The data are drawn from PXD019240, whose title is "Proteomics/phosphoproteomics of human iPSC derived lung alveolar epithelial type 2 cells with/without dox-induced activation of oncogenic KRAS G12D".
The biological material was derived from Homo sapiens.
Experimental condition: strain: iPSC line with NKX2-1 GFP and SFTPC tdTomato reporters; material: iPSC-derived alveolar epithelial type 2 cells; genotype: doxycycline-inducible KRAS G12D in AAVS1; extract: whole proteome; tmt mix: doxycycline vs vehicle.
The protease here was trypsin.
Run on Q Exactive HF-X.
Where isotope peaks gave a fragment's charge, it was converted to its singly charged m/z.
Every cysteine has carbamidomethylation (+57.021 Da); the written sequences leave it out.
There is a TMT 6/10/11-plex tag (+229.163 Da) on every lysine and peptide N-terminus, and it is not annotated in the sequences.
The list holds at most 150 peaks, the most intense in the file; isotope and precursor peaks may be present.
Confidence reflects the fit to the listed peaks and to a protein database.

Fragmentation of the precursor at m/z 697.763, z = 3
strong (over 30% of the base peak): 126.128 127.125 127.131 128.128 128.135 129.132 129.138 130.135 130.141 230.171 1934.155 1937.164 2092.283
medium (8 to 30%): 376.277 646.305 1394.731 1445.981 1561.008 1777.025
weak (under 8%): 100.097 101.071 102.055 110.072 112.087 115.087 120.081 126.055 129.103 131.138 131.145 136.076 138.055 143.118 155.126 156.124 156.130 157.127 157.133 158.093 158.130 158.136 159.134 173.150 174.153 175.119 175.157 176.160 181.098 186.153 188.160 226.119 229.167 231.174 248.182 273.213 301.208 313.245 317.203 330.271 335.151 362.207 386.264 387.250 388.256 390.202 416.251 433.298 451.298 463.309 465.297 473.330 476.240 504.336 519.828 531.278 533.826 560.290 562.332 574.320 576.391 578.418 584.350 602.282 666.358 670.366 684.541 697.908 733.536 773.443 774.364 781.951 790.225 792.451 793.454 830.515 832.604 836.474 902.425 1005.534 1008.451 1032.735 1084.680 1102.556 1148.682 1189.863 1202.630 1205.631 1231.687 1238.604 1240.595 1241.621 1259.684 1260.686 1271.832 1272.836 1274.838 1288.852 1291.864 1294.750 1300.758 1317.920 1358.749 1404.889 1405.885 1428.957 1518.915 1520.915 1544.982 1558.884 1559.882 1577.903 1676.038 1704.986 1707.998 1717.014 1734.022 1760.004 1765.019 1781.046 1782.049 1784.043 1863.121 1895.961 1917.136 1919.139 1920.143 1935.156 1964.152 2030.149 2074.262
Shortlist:
* WDDQQKVKK (confident, 99%)
Molecular formula: C84[13C]16H163N19[15N]4O24
Bond coverage: 8 of 8
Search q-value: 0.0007
Protein's organism: Homo sapiens
Fragment ions:
imm(Q)	101.071
reporter ion	126.128
reporter ion	127.125
reporter ion	127.131
reporter ion	128.128
reporter ion	128.135
reporter ion	129.132
reporter ion	129.138
reporter ion	130.135
reporter ion	130.141
reporter ion	131.138
reporter ion	131.145
whole tag	230.171
whole tag isotope	231.174
y1	376.277
a1	388.256
b1	416.251
b2	531.278
b3	646.305
y2	733.536
b4	774.364
y3	832.604
b5	902.425
y4	1189.863
a6	1231.687
b6	1259.684
b6 isotope	1260.686
y5	1317.920
b7	1358.749
y6-NH3	1428.957
y6	1445.981
y7	1561.008
y8	1676.038